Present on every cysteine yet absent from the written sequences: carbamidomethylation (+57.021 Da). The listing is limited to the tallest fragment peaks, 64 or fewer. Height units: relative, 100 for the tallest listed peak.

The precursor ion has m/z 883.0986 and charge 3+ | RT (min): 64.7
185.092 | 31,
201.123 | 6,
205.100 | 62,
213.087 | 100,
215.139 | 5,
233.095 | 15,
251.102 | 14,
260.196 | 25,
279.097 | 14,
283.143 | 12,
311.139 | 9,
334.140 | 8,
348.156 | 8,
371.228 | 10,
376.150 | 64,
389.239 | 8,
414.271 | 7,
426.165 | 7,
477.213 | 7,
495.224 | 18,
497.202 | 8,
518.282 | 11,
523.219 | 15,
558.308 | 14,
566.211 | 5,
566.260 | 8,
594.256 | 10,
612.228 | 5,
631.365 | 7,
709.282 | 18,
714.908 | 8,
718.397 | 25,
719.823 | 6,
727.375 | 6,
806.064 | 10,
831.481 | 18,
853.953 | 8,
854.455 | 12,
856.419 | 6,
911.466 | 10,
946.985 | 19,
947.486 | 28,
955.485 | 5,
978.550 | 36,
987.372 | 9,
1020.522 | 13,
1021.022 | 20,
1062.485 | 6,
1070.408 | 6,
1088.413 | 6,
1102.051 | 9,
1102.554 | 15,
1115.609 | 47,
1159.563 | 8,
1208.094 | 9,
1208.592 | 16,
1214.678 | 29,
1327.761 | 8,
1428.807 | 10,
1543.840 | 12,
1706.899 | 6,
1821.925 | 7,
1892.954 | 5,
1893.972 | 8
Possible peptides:
1) TMPDYFADYDTIVHFISLEELK | very likely, 90%
Molecular formula: C123H179N25O38S; Monoisotopic mass: 2646.2564 Da; Intensity explained: 88%; Cleavages seen: 19 of 21; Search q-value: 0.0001; Protein's organism: Acetivibrio thermocellus
Marked peaks: PD-CO internal 185.092, IS internal 201.123, a2 205.100, PD internal 213.087, TI internal 215.139, b2 233.095, DY-CO internal 251.102, y2 260.196, DY internal 279.097, YF-CO internal 283.143, YF internal 311.139, FAD internal 334.140, y3-H2O 371.228, PDY internal 376.150, y3 389.239, DYF internal 426.165, DYFA internal 497.202, y4 518.282, PDYF internal 523.219, y9++ 558.308, PDYFA internal 594.256, y5 631.365, PDYFAD internal 709.282, y12++ 714.908, y6 718.397, y7 831.481, y14++ 853.953, y14++ isotope 854.455, y15++ 911.466, y16++ 946.985, y16++ isotope 947.486, y8 978.550, y17++ 1020.522, y17++ isotope 1021.022, y18++ 1102.051, y18++ isotope 1102.554, y9 1115.609, y19++ 1159.563, y20++ 1208.094, y20++ isotope 1208.592, y10 1214.678, y11 1327.761, y12 1428.807, y13 1543.840, y14 1706.899, y15 1821.925, y16 1892.954, y16 isotope 1893.972

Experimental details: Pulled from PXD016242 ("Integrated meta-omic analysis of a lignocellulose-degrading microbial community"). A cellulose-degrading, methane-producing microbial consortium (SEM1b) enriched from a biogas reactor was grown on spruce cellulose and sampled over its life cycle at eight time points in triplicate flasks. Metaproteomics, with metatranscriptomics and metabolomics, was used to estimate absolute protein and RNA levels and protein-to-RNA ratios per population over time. Sample conditions: organism: SEM1b microbial consortium (Ruminiclostridium thermocellum, Coprothermobacter proteolyticus, Methanothermobacter thermautotrophicus and others); material: cells from culture; medium: spruce cellulose medium; time: 13 h. Digested with trypsin. Instrument: Q Exactive (fragmentation by HCD).